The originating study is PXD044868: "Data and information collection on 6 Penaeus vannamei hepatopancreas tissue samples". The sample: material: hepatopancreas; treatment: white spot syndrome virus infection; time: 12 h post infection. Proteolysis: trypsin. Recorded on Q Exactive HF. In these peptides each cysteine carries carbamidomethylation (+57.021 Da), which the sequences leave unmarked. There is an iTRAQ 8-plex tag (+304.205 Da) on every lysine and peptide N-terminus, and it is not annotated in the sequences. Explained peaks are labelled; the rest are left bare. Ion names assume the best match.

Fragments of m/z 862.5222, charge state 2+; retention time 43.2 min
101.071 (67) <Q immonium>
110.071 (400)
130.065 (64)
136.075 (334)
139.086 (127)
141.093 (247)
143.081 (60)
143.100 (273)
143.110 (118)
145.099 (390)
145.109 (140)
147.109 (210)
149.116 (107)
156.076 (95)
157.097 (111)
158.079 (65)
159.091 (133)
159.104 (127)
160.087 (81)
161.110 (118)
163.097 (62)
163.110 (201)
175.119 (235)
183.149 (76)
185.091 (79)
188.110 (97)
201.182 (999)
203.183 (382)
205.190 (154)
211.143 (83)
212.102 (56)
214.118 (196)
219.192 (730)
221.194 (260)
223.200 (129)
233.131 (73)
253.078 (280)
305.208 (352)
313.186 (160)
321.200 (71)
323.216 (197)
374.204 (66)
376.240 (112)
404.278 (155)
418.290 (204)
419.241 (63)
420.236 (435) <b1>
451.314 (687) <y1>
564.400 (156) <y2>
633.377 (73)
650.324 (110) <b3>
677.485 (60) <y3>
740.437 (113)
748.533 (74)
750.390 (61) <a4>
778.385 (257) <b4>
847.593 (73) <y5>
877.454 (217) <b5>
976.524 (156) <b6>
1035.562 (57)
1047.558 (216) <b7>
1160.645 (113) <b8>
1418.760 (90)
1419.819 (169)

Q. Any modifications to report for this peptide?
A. Nope.

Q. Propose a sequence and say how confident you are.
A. DTEQVVAILK (very high)

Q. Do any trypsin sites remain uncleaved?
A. Count: 0.

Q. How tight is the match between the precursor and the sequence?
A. -2.5 ppm, based on a calculated m/z of 862.5243.

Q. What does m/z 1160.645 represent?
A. m/z 1160.645, ion b8, the first 8 residues (DTEQVVAI), charge 1+.